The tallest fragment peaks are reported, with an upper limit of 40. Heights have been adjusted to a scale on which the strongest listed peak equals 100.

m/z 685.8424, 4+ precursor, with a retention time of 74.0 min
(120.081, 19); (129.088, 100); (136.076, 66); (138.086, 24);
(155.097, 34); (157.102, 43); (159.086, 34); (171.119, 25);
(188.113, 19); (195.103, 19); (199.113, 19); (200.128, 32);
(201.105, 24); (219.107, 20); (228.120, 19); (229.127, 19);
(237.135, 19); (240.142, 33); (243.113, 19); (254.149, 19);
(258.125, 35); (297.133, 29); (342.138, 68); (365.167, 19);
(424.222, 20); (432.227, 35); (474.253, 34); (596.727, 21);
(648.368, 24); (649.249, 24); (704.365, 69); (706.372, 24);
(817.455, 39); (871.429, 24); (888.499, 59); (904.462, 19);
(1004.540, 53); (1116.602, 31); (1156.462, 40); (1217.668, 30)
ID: AGANLYTSPEDFEKTIDAIGTGEKGR [60%]
Neutral mass: 2739.340 Da
What each peak is:
(120.081, 19) imm F; (129.088, 100) none; (136.076, 66) imm Y; (138.086, 24) none;
(155.097, 34) none; (157.102, 43) none; (159.086, 34) none; (171.119, 25) none;
(188.113, 19) none; (195.103, 19) none; (199.113, 19) none; (200.128, 32) none;
(201.105, 24) none; (219.107, 20) none; (228.120, 19) none; (229.127, 19) none;
(237.135, 19) none; (240.142, 33) none; (243.113, 19) none; (254.149, 19) none;
(258.125, 35) none; (297.133, 29) none; (342.138, 68) none; (365.167, 19) none;
(424.222, 20) none; (432.227, 35) none; (474.253, 34) none; (596.727, 21) none;
(648.368, 24) none; (649.249, 24) none; (704.365, 69) y7; (706.372, 24) none;
(817.455, 39) y8; (871.429, 24) y24+++; (888.499, 59) y9; (904.462, 19) none;
(1004.540, 53) none; (1116.602, 31) y11; (1156.462, 40) none; (1217.668, 30) y12

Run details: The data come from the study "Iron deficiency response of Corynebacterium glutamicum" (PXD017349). The sample originates from Corynebacterium glutamicum ATCC 13032. The digestion used trypsin. The peptides were measured on TripleTOF 6600.